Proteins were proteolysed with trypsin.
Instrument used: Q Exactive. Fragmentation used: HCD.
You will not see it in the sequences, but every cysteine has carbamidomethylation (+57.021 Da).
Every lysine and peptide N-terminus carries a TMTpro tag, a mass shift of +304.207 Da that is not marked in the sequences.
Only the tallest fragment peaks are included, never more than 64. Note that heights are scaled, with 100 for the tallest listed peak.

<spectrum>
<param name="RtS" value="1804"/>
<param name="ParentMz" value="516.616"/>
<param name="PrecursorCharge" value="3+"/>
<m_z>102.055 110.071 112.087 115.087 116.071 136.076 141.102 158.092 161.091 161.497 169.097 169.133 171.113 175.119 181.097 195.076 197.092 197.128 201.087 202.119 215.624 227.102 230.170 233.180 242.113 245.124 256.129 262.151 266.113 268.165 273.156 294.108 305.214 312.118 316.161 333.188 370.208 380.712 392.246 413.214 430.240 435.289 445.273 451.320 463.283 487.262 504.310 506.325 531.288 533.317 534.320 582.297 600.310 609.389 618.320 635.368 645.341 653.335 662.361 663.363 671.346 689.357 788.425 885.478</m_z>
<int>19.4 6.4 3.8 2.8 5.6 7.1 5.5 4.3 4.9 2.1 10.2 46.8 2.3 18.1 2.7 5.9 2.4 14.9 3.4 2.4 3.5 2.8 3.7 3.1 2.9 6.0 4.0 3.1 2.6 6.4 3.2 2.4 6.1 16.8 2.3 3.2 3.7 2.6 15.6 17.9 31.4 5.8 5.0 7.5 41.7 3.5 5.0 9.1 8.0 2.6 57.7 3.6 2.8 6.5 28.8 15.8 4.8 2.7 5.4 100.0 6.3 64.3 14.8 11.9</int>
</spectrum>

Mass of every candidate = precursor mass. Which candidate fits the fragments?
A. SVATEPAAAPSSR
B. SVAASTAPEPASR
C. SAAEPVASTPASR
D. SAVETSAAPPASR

Option C.

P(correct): 0.99
Assigned peaks: 175.119 y1 | 262.151 y2 | 333.188 y3 | 430.240 y4 | 215.624 y4(2+) | 531.288 y5 | 618.320 y6 | 689.357 y7 | 788.425 y8 | 885.478 y9 | 392.246 b1 | 463.283 b2 | 534.320 b3 | 663.363 b4 | 158.092 y1-NH3 | 245.124 y2-NH3 | 316.161 y3-NH3 | 413.214 y4-NH3 | 600.310 y6-H2O | 671.346 y7-H2O | 445.273 b2-H2O | 435.289 a2 | 506.325 a3 | 635.368 a4 | 141.102 internal-PA-CO | 169.097 internal-PA | 169.133 internal-PV-CO | 171.113 internal-VA | 197.128 internal-PV | 201.087 internal-AE | 227.102 internal-EP | 256.129 internal-PAS | 268.165 internal-PVA | 102.055 E immonium | 112.087 R-NH3 immonium | 305.214 tag ion